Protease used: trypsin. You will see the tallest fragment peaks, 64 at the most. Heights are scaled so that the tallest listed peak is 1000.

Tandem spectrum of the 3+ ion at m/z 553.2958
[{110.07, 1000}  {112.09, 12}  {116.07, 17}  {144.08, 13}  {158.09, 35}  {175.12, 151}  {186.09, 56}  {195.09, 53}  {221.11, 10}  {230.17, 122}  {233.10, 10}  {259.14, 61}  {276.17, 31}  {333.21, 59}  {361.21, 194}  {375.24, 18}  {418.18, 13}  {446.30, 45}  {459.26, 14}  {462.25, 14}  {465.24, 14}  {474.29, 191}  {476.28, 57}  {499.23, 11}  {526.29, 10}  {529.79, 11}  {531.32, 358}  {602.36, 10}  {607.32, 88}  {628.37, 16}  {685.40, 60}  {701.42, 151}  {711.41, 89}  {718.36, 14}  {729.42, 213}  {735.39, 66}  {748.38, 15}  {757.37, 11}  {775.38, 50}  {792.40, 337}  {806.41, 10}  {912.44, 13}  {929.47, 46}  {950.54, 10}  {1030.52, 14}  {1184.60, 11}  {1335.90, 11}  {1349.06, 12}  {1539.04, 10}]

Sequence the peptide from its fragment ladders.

From precursor m/z 553.2958 and charge 3+, the neutral mass comes to 1656.866 Da.

The y-ion series, read from the C-terminus, with a start of 19.018 (water plus a proton):
y1 175.12: +156.10 = R
y2 276.17: +101.05 = T
y3 375.24: +99.07 = V
y4 476.28: +101.04 = T
y5 607.32: +131.04 = M
y6 735.39: +128.07 = Q
y7 792.40: +57.01 = G
y8 929.47: +137.07 = H
y9 1030.52: +101.05 = T
y11 1184.60: +154.08 = a gap consistent with G + P
Gap between the last y ion and the whole peptide (MH+): 473.27 = a gap consistent with F + P, or L/I + M, after taking off the terminal +229.16

b series, read from the N-terminus, beginning at a proton (1.007):
b1 361.21: +360.20 = M with the terminal +229.16
b2 474.29: +113.08 = L/I
b3 531.32: +57.03 = G
b4 628.37: +97.05 = P
b5 729.42: +101.05 = T

Match = [+229.1629]-MIGPTHGQMTVTR, mass (calc.) = 1656.864 Da. These steps cannot tell L from I.

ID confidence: confident
Fragment matches: 175.12 = y(1), 276.17 = y(2), 375.24 = y(3), 476.28 = y(4), 607.32 = y(5), 735.39 = y(6), 792.40 = y(7), 929.47 = y(8), 465.24 = y(8)²⁺, 1030.52 = y(9), 1184.60 = y(11), 361.21 = b(1), 474.29 = b(2), 531.32 = b(3), 628.37 = b(4), 729.42 = b(5), 462.25 = b(7)²⁺, 526.29 = b(8)²⁺, 158.09 = y(1)-NH3, 259.14 = y(2)-NH3, 459.26 = y(4)-NH3, 718.36 = y(6)-NH3, 775.38 = y(7)-NH3, 912.44 = y(8)-NH3, 711.41 = b(5)-H2O, 333.21 = a(1), 446.30 = a(2), 701.42 = a(5), 186.09 = internal GQ, 195.09 = internal HG, 233.10 = internal MT, 418.18 = internal GQMT, 110.07 = H immonium, 112.09 = R-NH3 immonium, 230.17 = intact tag